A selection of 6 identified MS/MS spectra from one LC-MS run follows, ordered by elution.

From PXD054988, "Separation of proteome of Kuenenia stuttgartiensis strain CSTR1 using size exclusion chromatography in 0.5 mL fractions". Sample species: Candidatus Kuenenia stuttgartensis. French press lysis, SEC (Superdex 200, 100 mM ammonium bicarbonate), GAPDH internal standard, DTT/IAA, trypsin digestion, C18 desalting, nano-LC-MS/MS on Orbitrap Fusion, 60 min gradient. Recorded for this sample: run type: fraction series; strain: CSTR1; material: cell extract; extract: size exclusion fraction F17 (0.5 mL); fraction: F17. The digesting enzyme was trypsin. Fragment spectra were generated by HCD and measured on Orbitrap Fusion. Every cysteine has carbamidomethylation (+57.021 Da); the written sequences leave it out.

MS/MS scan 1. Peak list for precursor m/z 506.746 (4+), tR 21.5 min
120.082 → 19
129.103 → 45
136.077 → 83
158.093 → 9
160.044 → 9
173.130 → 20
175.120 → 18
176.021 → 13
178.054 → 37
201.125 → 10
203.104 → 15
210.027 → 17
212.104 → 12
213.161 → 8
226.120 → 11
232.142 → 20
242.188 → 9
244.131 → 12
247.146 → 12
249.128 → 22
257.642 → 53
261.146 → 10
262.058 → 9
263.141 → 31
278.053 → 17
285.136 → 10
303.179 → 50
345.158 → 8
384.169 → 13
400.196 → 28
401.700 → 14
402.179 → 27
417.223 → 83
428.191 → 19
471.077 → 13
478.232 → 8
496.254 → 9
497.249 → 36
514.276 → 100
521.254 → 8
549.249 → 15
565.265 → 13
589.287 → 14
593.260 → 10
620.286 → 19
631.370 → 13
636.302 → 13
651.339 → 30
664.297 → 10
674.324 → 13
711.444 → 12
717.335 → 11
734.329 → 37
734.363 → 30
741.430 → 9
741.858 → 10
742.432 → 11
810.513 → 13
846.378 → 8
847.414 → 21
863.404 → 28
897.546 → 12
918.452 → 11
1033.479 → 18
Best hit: YTHFANLADKEGYPNAGR
Est. probability: 99%
Modified residues: none; Formula: C90H130N26O28; Explained intensity: 64%; Bonds covered: 15 of 17; Observed mass: 2022.955 Da
Peak assignments:
120.082 → 19 "F immonium"
129.103 → 45 "?"
136.077 → 83 "Y immonium"
158.093 → 9 "y1-NH3"
160.044 → 9 "?"
173.130 → 20 "?"
175.120 → 18 "y1"
176.021 → 13 "?"
178.054 → 37 "?"
201.125 → 10 "?"
203.104 → 15 "?"
210.027 → 17 "?"
212.104 → 12 "int PN"
213.161 → 8 "?"
226.120 → 11 "?"
232.142 → 20 "y2"
242.188 → 9 "?"
244.131 → 12 "int DK"
247.146 → 12 "?"
249.128 → 22 "y5-NH3^2"
257.642 → 53 "y5^2"
261.146 → 10 "?"
262.058 → 9 "?"
263.141 → 31 "?"
278.053 → 17 "?"
285.136 → 10 "int HF"
303.179 → 50 "y3"
345.158 → 8 "?"
384.169 → 13 "b3-H2O"
400.196 → 28 "y4-NH3"
401.700 → 14 "?"
402.179 → 27 "b3"
417.223 → 83 "y4"
428.191 → 19 "?"
471.077 → 13 "?"
478.232 → 8 "int KEGY"
496.254 → 9 "y9^2"
497.249 → 36 "y5-NH3"
514.276 → 100 "y5"
521.254 → 8 "a4"
549.249 → 15 "b4"
565.265 → 13 "?"
589.287 → 14 "y11^2"
593.260 → 10 "?"
620.286 → 19 "b5"
631.370 → 13 "?"
636.302 → 13 "?"
651.339 → 30 "?"
664.297 → 10 "?"
674.324 → 13 "b12^2"
711.444 → 12 "?"
717.335 → 11 "y7-NH3"
734.329 → 37 "b6"
734.363 → 30 "y7"
741.430 → 9 "?"
741.858 → 10 "?"
742.432 → 11 "?"
810.513 → 13 "?"
846.378 → 8 "y8-NH3"
847.414 → 21 "b7"
863.404 → 28 "y8"
897.546 → 12 "?"
918.452 → 11 "b8"
1033.479 → 18 "b9"

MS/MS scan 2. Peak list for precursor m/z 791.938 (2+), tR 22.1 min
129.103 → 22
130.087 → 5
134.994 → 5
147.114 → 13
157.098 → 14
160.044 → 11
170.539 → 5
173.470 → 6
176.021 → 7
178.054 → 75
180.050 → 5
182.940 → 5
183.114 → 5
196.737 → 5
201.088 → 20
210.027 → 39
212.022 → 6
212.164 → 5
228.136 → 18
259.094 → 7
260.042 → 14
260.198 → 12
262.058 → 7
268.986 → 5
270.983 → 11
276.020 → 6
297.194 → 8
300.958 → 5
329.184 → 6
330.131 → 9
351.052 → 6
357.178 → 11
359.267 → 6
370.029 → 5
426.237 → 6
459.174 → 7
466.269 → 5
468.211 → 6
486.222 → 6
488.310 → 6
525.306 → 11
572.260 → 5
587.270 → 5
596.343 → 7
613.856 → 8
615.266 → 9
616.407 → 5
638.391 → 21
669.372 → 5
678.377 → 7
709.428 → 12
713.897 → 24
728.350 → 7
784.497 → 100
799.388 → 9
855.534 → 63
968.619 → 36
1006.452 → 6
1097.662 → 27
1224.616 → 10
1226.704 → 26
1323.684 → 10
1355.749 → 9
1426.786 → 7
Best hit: GVAEEELAPAKEVLK
Est. probability: 99%
Modified residues: none; Formula: C70H119N17O24; Explained intensity: 68%; Bonds covered: 12 of 14; Observed mass: 1581.861 Da
Peak assignments:
129.103 → 22 "a2"
130.087 → 5 "y1-NH3"
134.994 → 5 "?"
147.114 → 13 "y1"
157.098 → 14 "b2"
160.044 → 11 "?"
170.539 → 5 "?"
173.470 → 6 "?"
176.021 → 7 "?"
178.054 → 75 "?"
180.050 → 5 "?"
182.940 → 5 "?"
183.114 → 5 "?"
196.737 → 5 "?"
201.088 → 20 "int AE"
210.027 → 39 "?"
212.022 → 6 "?"
212.164 → 5 "?"
228.136 → 18 "b3"
259.094 → 7 "int EE"
260.042 → 14 "?"
260.198 → 12 "y2"
262.058 → 7 "?"
268.986 → 5 "?"
270.983 → 11 "?"
276.020 → 6 "?"
297.194 → 8 "int PAK"
300.958 → 5 "?"
329.184 → 6 "a4"
330.131 → 9 "int AEE"
351.052 → 6 "?"
357.178 → 11 "b4"
359.267 → 6 "y3"
370.029 → 5 "?"
426.237 → 6 "int PAKE"
459.174 → 7 "int AEEE"
466.269 → 5 "?"
468.211 → 6 "b5-H2O"
486.222 → 6 "b5"
488.310 → 6 "y4"
525.306 → 11 "int PAKEV"
572.260 → 5 "?"
587.270 → 5 "a6"
596.343 → 7 "?"
613.856 → 8 "y11^2"
615.266 → 9 "b6"
616.407 → 5 "y5"
638.391 → 21 "int PAKEVL"
669.372 → 5 "y12-H2O^2"
678.377 → 7 "y12^2"
709.428 → 12 "?"
713.897 → 24 "y13^2"
728.350 → 7 "b7"
784.497 → 100 "y7"
799.388 → 9 "b8"
855.534 → 63 "y8"
968.619 → 36 "y9"
1006.452 → 6 "?"
1097.662 → 27 "y10"
1224.616 → 10 "b12"
1226.704 → 26 "y11"
1323.684 → 10 "b13"
1355.749 → 9 "y12"
1426.786 → 7 "y13"

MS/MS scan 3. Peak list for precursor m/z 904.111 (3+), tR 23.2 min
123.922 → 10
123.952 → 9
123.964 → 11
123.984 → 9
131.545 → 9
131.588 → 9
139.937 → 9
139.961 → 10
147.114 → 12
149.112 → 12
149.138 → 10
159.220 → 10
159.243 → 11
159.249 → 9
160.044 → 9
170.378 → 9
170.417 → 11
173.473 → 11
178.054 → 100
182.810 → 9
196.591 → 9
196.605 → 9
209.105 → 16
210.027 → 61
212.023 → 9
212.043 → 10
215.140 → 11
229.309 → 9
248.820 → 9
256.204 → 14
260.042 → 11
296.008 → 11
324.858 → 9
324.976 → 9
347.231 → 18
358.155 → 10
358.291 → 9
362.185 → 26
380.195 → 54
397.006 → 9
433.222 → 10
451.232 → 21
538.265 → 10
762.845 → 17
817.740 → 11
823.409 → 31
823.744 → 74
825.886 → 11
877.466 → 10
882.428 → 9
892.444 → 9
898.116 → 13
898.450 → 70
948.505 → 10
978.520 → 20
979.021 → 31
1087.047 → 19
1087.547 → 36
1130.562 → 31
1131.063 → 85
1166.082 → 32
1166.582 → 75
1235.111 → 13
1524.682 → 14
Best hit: EIHASGCPAERPACIIAGGESTVTVK
Est. probability: 90%
Modified residues: only the fixed ones; Formula: C113H188N34O39S2; Explained intensity: 48%; Bonds covered: 9 of 25; Observed mass: 2709.311 Da
Peak assignments:
123.922 → 10 "?"
123.952 → 9 "?"
123.964 → 11 "?"
123.984 → 9 "?"
131.545 → 9 "?"
131.588 → 9 "?"
139.937 → 9 "?"
139.961 → 10 "?"
147.114 → 12 "y1"
149.112 → 12 "?"
149.138 → 10 "?"
159.220 → 10 "?"
159.243 → 11 "?"
159.249 → 9 "?"
160.044 → 9 "?"
170.378 → 9 "?"
170.417 → 11 "?"
173.473 → 11 "?"
178.054 → 100 "?"
182.810 → 9 "?"
196.591 → 9 "?"
196.605 → 9 "?"
209.105 → 16 "?"
210.027 → 61 "?"
212.023 → 9 "?"
212.043 → 10 "?"
215.140 → 11 "a2"
229.309 → 9 "?"
248.820 → 9 "?"
256.204 → 14 "?"
260.042 → 11 "?"
296.008 → 11 "?"
324.858 → 9 "?"
324.976 → 9 "?"
347.231 → 18 "y3"
358.155 → 10 "?"
358.291 → 9 "?"
362.185 → 26 "b3-H2O"
380.195 → 54 "b3"
397.006 → 9 "?"
433.222 → 10 "b4-H2O"
451.232 → 21 "b4"
538.265 → 10 "b5"
762.845 → 17 "?"
817.740 → 11 "?"
823.409 → 31 "y24^3"
823.744 → 74 "y24^3 13C"
825.886 → 11 "?"
877.466 → 10 "y9"
882.428 → 9 "?"
892.444 → 9 "?"
898.116 → 13 "prec-H2O^3"
898.450 → 70 "prec-NH3^3"
948.505 → 10 "y10"
978.520 → 20 "y19^2"
979.021 → 31 "y19^2 13C"
1087.047 → 19 "y21^2"
1087.547 → 36 "y21^2 13C"
1130.562 → 31 "y22^2"
1131.063 → 85 "?"
1166.082 → 32 "y23^2"
1166.582 → 75 "y23^2 13C"
1235.111 → 13 "?"
1524.682 → 14 "?"

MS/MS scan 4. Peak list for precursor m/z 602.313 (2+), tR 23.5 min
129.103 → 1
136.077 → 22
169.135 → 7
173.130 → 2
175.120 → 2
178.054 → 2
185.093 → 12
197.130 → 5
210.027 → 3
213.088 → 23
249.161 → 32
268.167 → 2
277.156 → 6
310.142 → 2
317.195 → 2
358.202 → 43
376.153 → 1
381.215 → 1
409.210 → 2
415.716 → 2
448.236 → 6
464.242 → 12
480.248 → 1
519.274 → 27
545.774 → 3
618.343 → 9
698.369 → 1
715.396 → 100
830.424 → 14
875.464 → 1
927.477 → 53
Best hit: LYPDPVAMAAR
Est. probability: 99%
Modified residues: none; Formula: C54H86N14O15S; Explained intensity: 97%; Bonds covered: 9 of 10; Observed mass: 1202.611 Da
Peak assignments:
129.103 → 1 "?"
136.077 → 22 "Y immonium"
169.135 → 7 "int PV-CO"
173.130 → 2 "?"
175.120 → 2 "y1"
178.054 → 2 "?"
185.093 → 12 "int PD-CO"
197.130 → 5 "int PV"
210.027 → 3 "?"
213.088 → 23 "int PD"
249.161 → 32 "a2"
268.167 → 2 "int PVA"
277.156 → 6 "b2"
310.142 → 2 "int PDP"
317.195 → 2 "y3"
358.202 → 43 "y7^2"
376.153 → 1 "int YPD"
381.215 → 1 "?"
409.210 → 2 "int PDPV"
415.716 → 2 "y8^2"
448.236 → 6 "y4"
464.242 → 12 "y9^2"
480.248 → 1 "int PDPVA"
519.274 → 27 "y5"
545.774 → 3 "y10^2"
618.343 → 9 "y6"
698.369 → 1 "y7-NH3"
715.396 → 100 "y7"
830.424 → 14 "y8"
875.464 → 1 "?"
927.477 → 53 "y9"

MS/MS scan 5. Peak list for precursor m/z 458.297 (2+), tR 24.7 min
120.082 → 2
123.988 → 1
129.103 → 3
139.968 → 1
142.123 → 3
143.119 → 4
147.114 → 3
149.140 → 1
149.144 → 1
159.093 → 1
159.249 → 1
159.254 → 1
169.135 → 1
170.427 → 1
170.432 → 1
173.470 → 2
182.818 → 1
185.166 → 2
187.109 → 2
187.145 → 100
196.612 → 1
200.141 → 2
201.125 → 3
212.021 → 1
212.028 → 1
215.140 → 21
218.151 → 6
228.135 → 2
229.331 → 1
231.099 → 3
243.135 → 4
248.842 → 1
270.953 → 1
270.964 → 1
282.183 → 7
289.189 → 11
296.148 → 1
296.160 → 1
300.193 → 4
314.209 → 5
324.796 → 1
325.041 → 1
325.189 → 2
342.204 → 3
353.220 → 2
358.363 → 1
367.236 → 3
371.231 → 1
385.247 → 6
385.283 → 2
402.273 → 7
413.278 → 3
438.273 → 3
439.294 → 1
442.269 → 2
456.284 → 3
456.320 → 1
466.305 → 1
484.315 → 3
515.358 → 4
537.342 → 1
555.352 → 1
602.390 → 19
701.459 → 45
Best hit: TIVSLLAAK
Est. probability: 99%
Modified residues: none; Formula: C42H78N10O12; Explained intensity: 75%; Bonds covered: 7 of 8; Observed mass: 914.579 Da
Peak assignments:
120.082 → 2 "?"
123.988 → 1 "?"
129.103 → 3 "y1-H2O"
139.968 → 1 "?"
142.123 → 3 "?"
143.119 → 4 "?"
147.114 → 3 "y1"
149.140 → 1 "?"
149.144 → 1 "?"
159.093 → 1 "?"
159.249 → 1 "?"
159.254 → 1 "?"
169.135 → 1 "?"
170.427 → 1 "?"
170.432 → 1 "?"
173.470 → 2 "?"
182.818 → 1 "?"
185.166 → 2 "?"
187.109 → 2 "int VS"
187.145 → 100 "a2"
196.612 → 1 "?"
200.141 → 2 "y2-H2O"
201.125 → 3 "y2-NH3"
212.021 → 1 "?"
212.028 → 1 "?"
215.140 → 21 "b2"
218.151 → 6 "y2"
228.135 → 2 "?"
229.331 → 1 "?"
231.099 → 3 "?"
243.135 → 4 "?"
248.842 → 1 "?"
270.953 → 1 "?"
270.964 → 1 "?"
282.183 → 7 "int IVS-H2O"
289.189 → 11 "y3"
296.148 → 1 "?"
296.160 → 1 "?"
300.193 → 4 "int IVS"
314.209 → 5 "b3"
324.796 → 1 "?"
325.041 → 1 "?"
325.189 → 2 "?"
342.204 → 3 "?"
353.220 → 2 "?"
358.363 → 1 "?"
367.236 → 3 "?"
371.231 → 1 "?"
385.247 → 6 "y4-NH3"
385.283 → 2 "?"
402.273 → 7 "y4"
413.278 → 3 "int IVSL"
438.273 → 3 "?"
439.294 → 1 "?"
442.269 → 2 "?"
456.284 → 3 "?"
456.320 → 1 "?"
466.305 → 1 "?"
484.315 → 3 "?"
515.358 → 4 "y5"
537.342 → 1 "?"
555.352 → 1 "?"
602.390 → 19 "y6"
701.459 → 45 "y7"

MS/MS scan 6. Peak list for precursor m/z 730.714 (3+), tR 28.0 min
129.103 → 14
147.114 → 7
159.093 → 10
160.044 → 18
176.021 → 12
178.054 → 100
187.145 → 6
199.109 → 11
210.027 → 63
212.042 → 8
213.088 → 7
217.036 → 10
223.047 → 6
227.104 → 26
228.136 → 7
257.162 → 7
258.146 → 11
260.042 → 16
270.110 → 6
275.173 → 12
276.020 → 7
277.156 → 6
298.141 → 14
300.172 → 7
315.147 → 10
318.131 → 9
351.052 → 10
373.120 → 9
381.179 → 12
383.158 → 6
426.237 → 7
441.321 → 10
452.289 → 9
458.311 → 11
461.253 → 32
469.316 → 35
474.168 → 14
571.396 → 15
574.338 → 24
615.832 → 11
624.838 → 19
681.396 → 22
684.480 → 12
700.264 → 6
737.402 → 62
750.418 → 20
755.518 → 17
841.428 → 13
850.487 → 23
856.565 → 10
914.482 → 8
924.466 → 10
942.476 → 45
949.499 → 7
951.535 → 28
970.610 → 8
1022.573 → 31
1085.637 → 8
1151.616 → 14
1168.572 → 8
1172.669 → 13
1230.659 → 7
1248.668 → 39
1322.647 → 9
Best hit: KINLPDCTPEATIYLWQK
Est. probability: 99%
Modified residues: only the fixed ones; Formula: C100H156N24O29S; Explained intensity: 60%; Bonds covered: 13 of 17; Observed mass: 2189.120 Da
Peak assignments:
129.103 → 14 "y1-H2O"
147.114 → 7 "y1"
159.093 → 10 "W immonium"
160.044 → 18 "?"
176.021 → 12 "?"
178.054 → 100 "?"
187.145 → 6 "?"
199.109 → 11 "int TP"
210.027 → 63 "?"
212.042 → 8 "?"
213.088 → 7 "int PD"
217.036 → 10 "?"
223.047 → 6 "?"
227.104 → 26 "int PE"
228.136 → 7 "int IN"
257.162 → 7 "y2-H2O"
258.146 → 11 "y2-NH3"
260.042 → 16 "?"
270.110 → 6 "?"
275.173 → 12 "y2"
276.020 → 7 "?"
277.156 → 6 "int IY"
298.141 → 14 "int PEA"
300.172 → 7 "int LW"
315.147 → 10 "int WQ"
318.131 → 9 "?"
351.052 → 10 "?"
373.120 → 9 "int PDC"
381.179 → 12 "?"
383.158 → 6 "?"
426.237 → 7 "?"
441.321 → 10 "a4"
452.289 → 9 "b4-NH3"
458.311 → 11 "?"
461.253 → 32 "y3"
469.316 → 35 "b4"
474.168 → 14 "int PDCT"
571.396 → 15 "?"
574.338 → 24 "y4"
615.832 → 11 "y10-H2O^2"
624.838 → 19 "y10^2"
681.396 → 22 "b6"
684.480 → 12 "?"
700.264 → 6 "int PDCTPE"
737.402 → 62 "y5"
750.418 → 20 "?"
755.518 → 17 "?"
841.428 → 13 "b7"
850.487 → 23 "y6"
856.565 → 10 "?"
914.482 → 8 "a8"
924.466 → 10 "b8-H2O"
942.476 → 45 "b8"
949.499 → 7 "?"
951.535 → 28 "y7"
970.610 → 8 "?"
1022.573 → 31 "y8"
1085.637 → 8 "?"
1151.616 → 14 "y9"
1168.572 → 8 "b10"
1172.669 → 13 "?"
1230.659 → 7 "y10-H2O"
1248.668 → 39 "y10"
1322.647 → 9 "b12-H2O"